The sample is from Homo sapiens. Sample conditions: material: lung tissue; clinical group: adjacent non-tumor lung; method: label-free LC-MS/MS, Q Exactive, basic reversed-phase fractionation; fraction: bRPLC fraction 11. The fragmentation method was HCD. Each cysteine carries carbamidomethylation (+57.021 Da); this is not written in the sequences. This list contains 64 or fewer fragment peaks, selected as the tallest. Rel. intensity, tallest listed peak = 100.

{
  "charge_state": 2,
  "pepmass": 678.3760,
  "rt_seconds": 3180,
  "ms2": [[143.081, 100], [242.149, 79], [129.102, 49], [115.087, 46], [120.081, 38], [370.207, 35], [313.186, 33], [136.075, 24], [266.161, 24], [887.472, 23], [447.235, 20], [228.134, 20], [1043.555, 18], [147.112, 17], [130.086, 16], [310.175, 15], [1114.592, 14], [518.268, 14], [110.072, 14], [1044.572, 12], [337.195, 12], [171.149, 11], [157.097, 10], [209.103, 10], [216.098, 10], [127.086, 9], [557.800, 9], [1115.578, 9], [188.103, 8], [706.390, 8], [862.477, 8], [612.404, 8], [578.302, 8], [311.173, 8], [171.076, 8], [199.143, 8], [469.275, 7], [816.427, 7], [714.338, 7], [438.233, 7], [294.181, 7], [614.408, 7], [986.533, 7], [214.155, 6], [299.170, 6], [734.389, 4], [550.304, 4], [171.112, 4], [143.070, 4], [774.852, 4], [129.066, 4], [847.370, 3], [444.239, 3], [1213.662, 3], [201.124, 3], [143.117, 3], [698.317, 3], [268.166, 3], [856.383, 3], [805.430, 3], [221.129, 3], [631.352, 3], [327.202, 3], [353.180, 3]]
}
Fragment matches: 310.175 (y2), 447.235 (y3), 518.268 (y4), 631.352 (y5), 816.427 (y7), 887.472 (y8), 444.239 (y8(2+)), 986.533 (y9), 1043.555 (y10), 1114.592 (y11), 557.800 (y11(2+)), 1213.662 (y12), 143.081 (b1), 242.149 (b2), 313.186 (b3), 370.207 (b4), 469.275 (b5), 115.087 (a1), 214.155 (a2), 129.066 (int(AG)), 129.102 (int(GV-28)), 143.117 (int(VA-28)), 157.097 (int(GV)), 171.112 (int(VA)), 209.103 (int(AH)), 228.134 (int(VAG)), 266.161 (int(HK)), 299.170 (int(NAL)), 327.202 (int(VAGV)), 337.195 (int(AHK)), 110.072 (imm H), 136.075 (imm Y)
Possible peptides:
1. (+43.01)-VVAGVANALAHKY (99%)
Mods: carbamylation on the N-terminus
Chemical formula: C61H98N18O17
Calculated mass: 1354.7357 Da
Explained intensity: 71%
Bonds covered: 10 of 12
Measured neutral mass: 1354.737 Da